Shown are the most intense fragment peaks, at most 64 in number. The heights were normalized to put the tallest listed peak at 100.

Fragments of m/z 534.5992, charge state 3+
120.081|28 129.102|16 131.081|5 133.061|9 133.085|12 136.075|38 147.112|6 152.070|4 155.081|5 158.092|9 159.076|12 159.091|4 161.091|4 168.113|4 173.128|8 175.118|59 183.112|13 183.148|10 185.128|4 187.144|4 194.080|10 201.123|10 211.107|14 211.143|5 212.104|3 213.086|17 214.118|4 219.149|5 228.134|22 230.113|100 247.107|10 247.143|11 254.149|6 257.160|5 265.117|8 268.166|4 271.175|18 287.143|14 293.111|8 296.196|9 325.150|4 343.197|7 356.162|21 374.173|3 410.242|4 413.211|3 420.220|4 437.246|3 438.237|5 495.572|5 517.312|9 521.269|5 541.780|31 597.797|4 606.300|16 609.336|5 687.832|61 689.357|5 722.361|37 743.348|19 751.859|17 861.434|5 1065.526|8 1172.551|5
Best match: VQYEGFRPGMYVR (confidence 0.99)
Formula: C73H108N20O19S
Bonds covered: 7 of 12
Neutral mass: 1600.776 Da
Order not fixed by the main ion series: G5-R7, P8-M10, Y11-V12
Assignments:
Imm-F	120.08
Imm-Y	136.08
internal PG	155.08
y1-NH3	158.09
y1	175.12
b2-NH3	211.11
b2	228.13
y2-NH3	257.16
internal YE-CO	265.12
internal YE	293.11
b3-NH3	374.17
y3-NH3	420.22
y3	437.25
y9(2+)	541.78
y10(2+)	606.30
y11(2+)	687.83
y6	722.36
y12-NH3(2+)	743.35
y12(2+)	751.86
y7-NH3	861.43
y9-NH3	1065.53

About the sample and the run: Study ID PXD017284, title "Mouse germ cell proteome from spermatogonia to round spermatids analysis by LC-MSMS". Taxon: Mus musculus. The sample: material: male germ cells; fraction: fraction 5. Peptides were produced with trypsin as the protease. Instrument and fragmentation method: Q Exactive HF, HCD.